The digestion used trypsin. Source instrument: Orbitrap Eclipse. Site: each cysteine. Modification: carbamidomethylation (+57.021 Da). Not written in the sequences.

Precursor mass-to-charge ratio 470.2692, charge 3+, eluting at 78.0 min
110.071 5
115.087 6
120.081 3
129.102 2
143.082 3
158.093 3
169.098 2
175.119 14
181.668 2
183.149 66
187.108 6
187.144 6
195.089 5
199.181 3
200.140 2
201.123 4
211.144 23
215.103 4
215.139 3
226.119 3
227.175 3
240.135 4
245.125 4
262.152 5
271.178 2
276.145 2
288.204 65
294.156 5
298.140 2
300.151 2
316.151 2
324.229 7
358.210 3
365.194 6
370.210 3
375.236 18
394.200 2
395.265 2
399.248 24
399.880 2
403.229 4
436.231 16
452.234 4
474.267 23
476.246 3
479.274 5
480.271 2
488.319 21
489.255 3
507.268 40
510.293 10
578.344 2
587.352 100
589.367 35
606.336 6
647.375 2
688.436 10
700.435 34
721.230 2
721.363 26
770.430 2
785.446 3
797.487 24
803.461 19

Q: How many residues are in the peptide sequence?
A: The peptide has 14 residues.

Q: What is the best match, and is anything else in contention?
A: HGVAAAVDVTLLSR (very strong)

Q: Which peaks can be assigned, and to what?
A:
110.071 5 H immonium
115.087 6 unknown
120.081 3 unknown
129.102 2 unknown
143.082 3 unknown
158.093 3 y1-NH3
169.098 2 unknown
175.119 14 y1
181.668 2 unknown
183.149 66 unknown
187.108 6 unknown
187.144 6 unknown
195.089 5 b2
199.181 3 unknown
200.140 2 unknown
201.123 4 unknown
211.144 23 unknown
215.103 4 unknown
215.139 3 unknown
226.119 3 unknown
227.175 3 unknown
240.135 4 unknown
245.125 4 y2-NH3
262.152 5 y2
271.178 2 unknown
276.145 2 b3-H2O
288.204 65 unknown
294.156 5 b3
298.140 2 internal DVT-H2O
300.151 2 unknown
316.151 2 internal DVT
324.229 7 unknown
358.210 3 y3-NH3
365.194 6 b4
370.210 3 unknown
375.236 18 y3
394.200 2 unknown
395.265 2 unknown
399.248 24 unknown
399.880 2 unknown
403.229 4 unknown
436.231 16 b5
452.234 4 b10-H2O^2
474.267 23 unknown
476.246 3 unknown
479.274 5 a6
480.271 2 unknown
488.319 21 y4
489.255 3 b6-H2O
507.268 40 b6
510.293 10 unknown
578.344 2 a7
587.352 100 unknown
589.367 35 y5
606.336 6 b7
647.375 2 unknown
688.436 10 y6
700.435 34 unknown
721.230 2 unknown
721.363 26 b8
770.430 2 unknown
785.446 3 y7-H2O
797.487 24 unknown
803.461 19 y7
Further peaks fit a co-eluting peptide: AAPILADLR (2+), giving 143.082 -> b2, 240.135 -> b3, 288.204 -> y2, 403.229 -> y3, 474.267 -> y4, 587.352 -> y5, 700.435 -> y6, 797.487 -> y7